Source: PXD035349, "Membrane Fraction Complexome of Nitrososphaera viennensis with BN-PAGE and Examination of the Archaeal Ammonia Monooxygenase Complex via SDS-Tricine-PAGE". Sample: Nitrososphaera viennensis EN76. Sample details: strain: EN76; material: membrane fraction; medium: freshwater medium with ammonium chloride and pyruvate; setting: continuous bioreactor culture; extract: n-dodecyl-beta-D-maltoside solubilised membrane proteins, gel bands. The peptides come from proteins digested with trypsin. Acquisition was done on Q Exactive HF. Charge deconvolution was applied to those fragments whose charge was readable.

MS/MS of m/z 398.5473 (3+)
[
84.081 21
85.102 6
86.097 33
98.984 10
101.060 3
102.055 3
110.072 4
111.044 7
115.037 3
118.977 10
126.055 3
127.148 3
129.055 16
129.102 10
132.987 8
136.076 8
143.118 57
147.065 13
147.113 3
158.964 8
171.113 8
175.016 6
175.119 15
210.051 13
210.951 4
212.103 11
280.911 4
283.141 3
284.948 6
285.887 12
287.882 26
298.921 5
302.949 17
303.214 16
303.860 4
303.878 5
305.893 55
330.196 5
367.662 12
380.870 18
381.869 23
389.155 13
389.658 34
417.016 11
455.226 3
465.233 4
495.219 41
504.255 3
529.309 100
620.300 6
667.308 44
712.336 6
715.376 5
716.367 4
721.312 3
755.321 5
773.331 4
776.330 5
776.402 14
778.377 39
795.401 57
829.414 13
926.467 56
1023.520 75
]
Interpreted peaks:
175.12  y1 +R
303.21  y2 +K
529.31  y4 +PE
715.38  y6 +AD
829.41  y7 +N
926.47  y8 +P
1023.52  y9 +P
171.11  b2 +GI
455.23  y8-NH3 2+
143.12  a2
283.14  int PNA
495.22  int PPNAD
84.08  K-NH3 immonium
86.10  L/I immonium
102.06  E immonium
Likeliest peptide: GIPPNADPEKR
Est. probability: 0.99
Protein match: histidine kinase (NVIE_021310, A0A060HLN9) | Location: 90-100 | Protein's organism: Nitrososphaera viennensis | Order not fixed by the main ion series: G1-I2, A6-D7, P8-E9